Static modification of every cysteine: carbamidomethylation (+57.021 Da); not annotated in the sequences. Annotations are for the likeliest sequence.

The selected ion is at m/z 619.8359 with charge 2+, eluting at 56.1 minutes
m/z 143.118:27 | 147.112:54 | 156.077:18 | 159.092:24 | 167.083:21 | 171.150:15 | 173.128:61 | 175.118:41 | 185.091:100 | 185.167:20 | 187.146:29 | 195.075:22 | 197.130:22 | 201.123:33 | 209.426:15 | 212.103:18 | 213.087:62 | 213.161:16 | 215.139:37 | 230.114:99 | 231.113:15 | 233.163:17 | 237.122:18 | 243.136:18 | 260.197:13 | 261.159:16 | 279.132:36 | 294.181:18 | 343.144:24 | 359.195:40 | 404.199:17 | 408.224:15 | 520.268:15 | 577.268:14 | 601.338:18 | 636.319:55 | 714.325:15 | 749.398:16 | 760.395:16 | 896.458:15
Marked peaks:
147.112: y1
212.103: b2-H2O
213.087: b2-NH3
230.114: b2
294.181: y2
343.144: internal PMN
408.224: y3
636.319: y5
749.398: y6
896.458: y7
Candidates:
#1 TQIFLPMNFK (high)
PTMs: none | Chemical formula: C59H91N13O14S | Calculated mass: 1237.6529 Da | Share of listed intensity explained: 33% | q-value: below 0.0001 | Protein match: Ecto-ADP-ribosyltransferase 3 (ART3, Q13508) | Position in protein: 82-91 | Order not shown by the fragments: T1-Q2, P6-M7

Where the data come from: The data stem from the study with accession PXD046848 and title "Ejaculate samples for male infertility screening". Species: Homo sapiens. The sample: material: whole ejaculate; clinical group: healthy normozoospermic fertile. The digesting enzyme was trypsin. Spectra were acquired on Q Exactive HF.